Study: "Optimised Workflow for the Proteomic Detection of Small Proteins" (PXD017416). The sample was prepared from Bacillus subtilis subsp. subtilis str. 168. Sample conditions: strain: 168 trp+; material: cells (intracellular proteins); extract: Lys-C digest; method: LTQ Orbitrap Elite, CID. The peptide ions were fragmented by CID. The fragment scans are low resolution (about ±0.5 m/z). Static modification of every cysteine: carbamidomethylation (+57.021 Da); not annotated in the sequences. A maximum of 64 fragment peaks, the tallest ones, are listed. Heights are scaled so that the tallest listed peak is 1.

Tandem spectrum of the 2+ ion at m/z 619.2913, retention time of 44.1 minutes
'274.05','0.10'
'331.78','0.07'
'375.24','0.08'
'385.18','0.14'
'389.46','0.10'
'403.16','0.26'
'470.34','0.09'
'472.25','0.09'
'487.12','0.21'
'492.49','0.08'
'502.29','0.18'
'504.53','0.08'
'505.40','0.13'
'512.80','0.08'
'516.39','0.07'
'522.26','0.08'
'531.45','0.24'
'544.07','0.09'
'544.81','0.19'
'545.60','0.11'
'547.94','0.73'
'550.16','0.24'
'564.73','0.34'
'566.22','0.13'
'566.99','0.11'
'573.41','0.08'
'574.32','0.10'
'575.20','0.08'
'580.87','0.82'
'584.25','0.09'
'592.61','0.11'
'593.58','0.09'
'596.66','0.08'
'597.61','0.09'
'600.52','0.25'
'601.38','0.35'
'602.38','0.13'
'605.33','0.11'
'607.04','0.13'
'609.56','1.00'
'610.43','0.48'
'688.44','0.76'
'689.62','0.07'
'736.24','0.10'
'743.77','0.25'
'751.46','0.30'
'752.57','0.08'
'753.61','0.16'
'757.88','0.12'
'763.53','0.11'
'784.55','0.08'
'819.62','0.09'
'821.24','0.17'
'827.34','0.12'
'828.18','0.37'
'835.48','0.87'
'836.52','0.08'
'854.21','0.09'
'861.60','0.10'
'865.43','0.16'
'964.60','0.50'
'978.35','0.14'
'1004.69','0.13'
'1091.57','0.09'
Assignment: (+26.02)-CSEFGEELIK
Match confidence: 90%
Calculated monoisotopic mass: 1236.5696 Da; Precursor error: -1.3 ppm; Backbone bonds with an ion: 7 of 9; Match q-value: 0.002
Fragment annotation: 274.05 (b2), 375.24 (a3), 385.18 (b3-H2O), 403.16 (b3), 502.29 (y4), 522.26 (a4), 550.16 (b4), 688.44 (y6), 689.62 (y6 iso1), 736.24 (b6), 835.48 (y7), 836.52 (y7 iso1), 865.43 (b7), 964.60 (y8), 978.35 (b8), 1091.57 (b9)